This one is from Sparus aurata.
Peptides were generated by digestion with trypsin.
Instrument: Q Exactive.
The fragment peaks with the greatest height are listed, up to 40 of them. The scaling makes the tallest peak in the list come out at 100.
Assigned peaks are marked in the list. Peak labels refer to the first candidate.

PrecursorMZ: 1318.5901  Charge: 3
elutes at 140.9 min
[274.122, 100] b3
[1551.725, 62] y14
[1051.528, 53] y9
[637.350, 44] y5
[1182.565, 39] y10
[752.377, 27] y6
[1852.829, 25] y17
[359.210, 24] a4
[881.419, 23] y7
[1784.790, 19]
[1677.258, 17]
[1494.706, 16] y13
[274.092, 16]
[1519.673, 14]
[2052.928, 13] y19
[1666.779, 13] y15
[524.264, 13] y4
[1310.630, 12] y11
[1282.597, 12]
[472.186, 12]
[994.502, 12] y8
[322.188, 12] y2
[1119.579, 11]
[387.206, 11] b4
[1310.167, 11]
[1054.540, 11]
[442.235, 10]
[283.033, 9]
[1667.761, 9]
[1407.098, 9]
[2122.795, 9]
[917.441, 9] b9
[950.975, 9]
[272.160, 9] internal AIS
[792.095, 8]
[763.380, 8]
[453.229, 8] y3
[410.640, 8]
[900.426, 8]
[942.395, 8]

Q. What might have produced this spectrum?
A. MAAISESNINLC[+57.0215]GSHC[+57.0215]GVSIGEDGPSQMGLEDLAMFR (very high, 99%)

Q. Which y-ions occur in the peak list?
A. y2, y3, y4, y5, y6, y7, y8, y9, y10, y11, y13, y14, y15, y17 and y19.

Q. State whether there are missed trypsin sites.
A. It has none.

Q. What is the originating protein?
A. Transketolase (TKT, A0A671VZ43), residues 403 to 439.

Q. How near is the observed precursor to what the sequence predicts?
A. We calculate m/z 1318.5913, so the error is -0.9 ppm.